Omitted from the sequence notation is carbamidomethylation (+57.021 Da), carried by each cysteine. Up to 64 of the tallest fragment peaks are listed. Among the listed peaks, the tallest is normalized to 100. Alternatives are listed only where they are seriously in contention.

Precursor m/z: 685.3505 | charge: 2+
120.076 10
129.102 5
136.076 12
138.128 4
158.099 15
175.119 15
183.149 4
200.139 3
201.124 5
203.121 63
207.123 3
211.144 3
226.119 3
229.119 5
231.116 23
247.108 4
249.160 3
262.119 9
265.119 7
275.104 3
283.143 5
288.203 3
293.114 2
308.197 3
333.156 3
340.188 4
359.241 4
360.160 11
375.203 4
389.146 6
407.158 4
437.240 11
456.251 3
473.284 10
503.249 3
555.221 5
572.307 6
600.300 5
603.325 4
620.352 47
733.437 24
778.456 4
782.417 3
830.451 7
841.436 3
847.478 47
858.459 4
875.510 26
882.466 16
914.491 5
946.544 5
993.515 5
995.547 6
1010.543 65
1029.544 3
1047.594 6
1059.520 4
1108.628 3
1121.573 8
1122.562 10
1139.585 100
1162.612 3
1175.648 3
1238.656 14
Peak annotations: immonium Y at 136.076 | y1 at 175.119 | internal VE-CO at 201.124 | a2 at 203.121 | internal VE at 229.119 | b2 at 231.116 | internal FN at 262.119 | internal EY-CO at 265.119 | internal EY-H2O at 275.104 | y2 at 288.203 | internal EY at 293.114 | internal FNA at 333.156 | y3 at 359.241 | b3 at 360.160 | internal NIF at 375.203 | internal EYN-H2O at 389.146 | internal EYN at 407.158 | y4 at 473.284 | y5-NH3 at 603.325 | y5 at 620.352 | y6 at 733.437 | y7-NH3 at 830.451 | y7 at 847.478 | y8-NH3 at 993.515 | y8 at 1010.543 | y9-H2O at 1121.573 | y9-NH3 at 1122.562 | y9 at 1139.585 | y10 at 1238.656
Plausible peptides: {"MVEYNIFNAIR": "almost certain"}
Modifications: none; Molecular formula: C62H96N16O17S; Theoretical neutral mass: 1368.6860 Da; Explained intensity: 73%; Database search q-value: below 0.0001

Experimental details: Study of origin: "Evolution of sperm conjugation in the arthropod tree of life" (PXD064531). Conditions of this sample: organism: Cuerna striata; material: spermatostyles (pooled from several males); extract: SDS-PAGE gel slice, in-gel tryptic digest; fraction: gel slice 3. The proteins were cleaved with trypsin. Analysis was carried out on Orbitrap Fusion Lumos.